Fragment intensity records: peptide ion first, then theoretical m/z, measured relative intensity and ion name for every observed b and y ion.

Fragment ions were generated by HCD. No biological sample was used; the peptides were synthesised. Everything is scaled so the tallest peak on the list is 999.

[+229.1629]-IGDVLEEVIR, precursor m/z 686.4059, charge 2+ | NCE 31
175.119 639 y1
288.203 70 y2
343.254 450 b1
387.271 370 y3
400.276 50 b2
429.258 40 y7 2+
515.303 999 b3
516.314 539 y4
614.371 140 b4
645.357 30 y5
727.455 190 b5
758.441 100 y6
856.498 340 b6
857.509 729 y7
972.536 40 y8
985.540 340 b7
1029.557 350 y9
1084.609 230 b8
1197.693 130 b9

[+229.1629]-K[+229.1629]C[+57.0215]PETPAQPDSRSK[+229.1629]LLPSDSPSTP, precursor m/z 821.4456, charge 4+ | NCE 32
116.071 276 y1
217.118 171 y2
294.218 39 b1 2+
374.233 92 b2 2+
401.203 105 y4
487.281 171 b4 2+
488.235 26 y5
537.805 250 b5 2+
587.428 39 b1
609.326 39 b12 3+
621.849 92 b7 2+
685.890 315 y11 2+
734.405 53 b9 2+
757.423 26 b14 3+
787.347 53 y8
791.919 999 b10 2+
795.117 79 b15 3+
832.812 223 b16 3+
850.973 513 y14 2+
932.516 486 b19 3+
957.001 39 b13 2+
961.526 302 b20 3+
973.554 26 b4
1022.888 184 b22 3+
1056.560 145 y18 2+
1074.602 53 b5
1105.087 66 y19 2+
1242.692 26 b7

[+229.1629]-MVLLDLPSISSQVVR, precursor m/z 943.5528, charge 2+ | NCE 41
175.119 390 y1
274.187 50 y2
361.211 999 b1
373.256 40 y3
460.279 749 b2
501.314 30 y4
573.363 480 b3
588.346 50 y5
675.378 70 y6
686.447 150 b4
788.462 50 y7
801.474 899 b5
875.495 60 y8
914.558 300 b6
972.547 380 y9
1085.631 809 y10
1098.643 60 b8
1200.658 150 y11
1313.742 100 y12
1426.826 110 y13
1525.895 70 y14

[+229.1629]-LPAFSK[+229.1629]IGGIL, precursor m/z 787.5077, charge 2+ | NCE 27
343.254 999 b1
440.307 10 b2
511.344 20 b3
551.855 60 b6 2+
608.397 150 b7 2+
616.384 240 y10 2+
636.908 50 b8 2+
658.413 40 b4
665.418 70 b9 2+
721.960 470 b10 2+
745.445 20 b5
829.571 20 y6
916.603 40 y7
1063.671 20 y8
1231.761 529 y10

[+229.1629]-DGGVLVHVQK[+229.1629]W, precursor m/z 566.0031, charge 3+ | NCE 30
345.197 20 b1
395.245 20 y4 2+
454.264 999 b7 2+
459.240 10 b3
463.774 460 y5 2+
503.798 360 b8 2+
513.308 70 y6 2+
558.308 160 b4
562.355 220 y2
567.827 220 b9 2+
569.850 20 y7 2+
671.393 310 b5
676.406 10 y10 2+
690.414 549 y3
770.461 649 b6
789.482 360 y4
907.520 30 b7
926.541 90 y5

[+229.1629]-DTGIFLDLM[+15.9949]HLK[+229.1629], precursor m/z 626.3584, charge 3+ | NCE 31
313.713 759 y3 2+
345.197 70 b1
376.276 859 y1
387.231 230 y4 2+
443.773 330 y5 2+
446.245 10 b2
489.360 839 y2
501.286 100 y6 2+
503.266 80 b3
557.828 50 y7 2+
616.350 569 b4
631.362 10 y8 2+
694.858 210 b10 2+
751.400 150 b11 2+
763.419 529 b5
766.939 20 y11 2+
773.454 160 y4
876.503 190 b6
991.530 999 b7
1001.565 50 y6
1104.614 270 b8
1251.649 230 b9